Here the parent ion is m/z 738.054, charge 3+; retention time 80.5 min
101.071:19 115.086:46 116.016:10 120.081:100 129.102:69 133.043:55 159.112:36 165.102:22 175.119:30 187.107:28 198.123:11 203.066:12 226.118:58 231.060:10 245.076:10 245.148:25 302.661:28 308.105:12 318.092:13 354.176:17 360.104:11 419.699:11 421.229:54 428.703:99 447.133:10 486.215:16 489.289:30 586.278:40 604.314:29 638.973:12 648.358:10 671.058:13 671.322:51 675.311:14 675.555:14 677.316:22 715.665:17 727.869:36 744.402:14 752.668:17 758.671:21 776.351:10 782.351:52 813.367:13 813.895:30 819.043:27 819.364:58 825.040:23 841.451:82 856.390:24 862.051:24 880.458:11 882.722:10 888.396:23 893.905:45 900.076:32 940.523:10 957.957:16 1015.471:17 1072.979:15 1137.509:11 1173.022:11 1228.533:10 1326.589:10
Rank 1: [-17.0265]-QVKNNNPFSFLVPPKESQR (90%)
Modifications: cyclisation to pyroglutamate on the N-terminus | Matched intensity: 19% | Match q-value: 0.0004
Peak labels:
175.119: y1
744.402: y6
841.451: y7
421.229: y7(2+)
940.523: y8
880.458: y15(2+)
101.071: imm. Q
120.081: imm. F

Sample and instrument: Conditions of this sample: material: tempeh; extract: SDS lysate, S-Trap tryptic peptides. enzyme=trypsin. Instrument used: Orbitrap Exploris 480. Fragmentation used: HCD.